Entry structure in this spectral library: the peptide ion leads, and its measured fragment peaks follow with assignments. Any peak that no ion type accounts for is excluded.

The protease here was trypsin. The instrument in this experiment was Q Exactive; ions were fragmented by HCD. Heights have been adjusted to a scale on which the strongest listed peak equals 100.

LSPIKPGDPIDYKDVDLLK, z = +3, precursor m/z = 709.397
147.113	22	y1
173.128	26	a2
183.149	46	PI-CO internal
201.123	29	b2
211.144	27	PI internal
260.196	12	y2
270.108	10	PGD internal
280.165	13	b3-H2O
298.176	11	b3
339.239	26	PIK internal
373.280	17	y3
398.203	12	KPGD internal
497.284	27	y8++
554.800	8	y9++
587.376	10	y5
595.270	9	PGDPID internal
608.341	27	PIKPGD internal
642.691	47	y17+++
659.866	72	y11++
671.699	11	y18+++
702.405	21	y6
794.415	100	y14++
808.455	22	b8
830.497	14	y7
858.463	33	y15++
877.457	8	b16++
963.534	26	y17++
993.560	15	y8
1108.587	29	y9
1133.615	10	b11
1587.833	13	y14
Reliability: almost certain